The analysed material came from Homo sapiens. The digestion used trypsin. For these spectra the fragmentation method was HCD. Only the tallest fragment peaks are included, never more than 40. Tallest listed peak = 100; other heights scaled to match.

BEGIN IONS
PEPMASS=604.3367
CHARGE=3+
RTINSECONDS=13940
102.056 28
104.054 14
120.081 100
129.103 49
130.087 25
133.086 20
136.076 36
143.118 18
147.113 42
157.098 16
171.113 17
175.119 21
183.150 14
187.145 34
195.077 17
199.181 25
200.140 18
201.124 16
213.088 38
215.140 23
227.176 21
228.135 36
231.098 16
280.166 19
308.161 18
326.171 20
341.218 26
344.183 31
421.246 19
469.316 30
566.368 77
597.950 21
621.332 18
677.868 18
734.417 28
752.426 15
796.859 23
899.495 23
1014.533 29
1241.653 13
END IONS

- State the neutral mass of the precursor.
  Mass (neutral) 1809.988 Da, computed as (m/z − 1.00728) × 3.

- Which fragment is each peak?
  147.113 y1; 469.316 y4; 566.368 y5; 752.426 y7; 899.495 y8; 1014.533 y9; 1241.653 y11; 621.332 y11 2+; 677.868 y12 2+; 734.417 y13 2+; 231.098 b2; 344.183 b3; 129.103 y1-H2O; 130.087 y1-NH3; 213.088 b2-H2O; 326.171 b3-H2O; 102.056 a1; 187.145 TL-CO internal; 199.181 LL-CO internal; 200.140 LN-CO internal; 215.140 TL internal; 227.176 LL internal; 228.135 LN internal; 341.218 LLN internal; 120.081 immonium F

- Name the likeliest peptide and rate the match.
  (+42.01)-STLLLNLDFGEPPPKK
Confidence: firm, 99%
Other candidates: none found

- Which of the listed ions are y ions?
  y1, y4, y5, y7, y8, y9, y11, y12 and y13.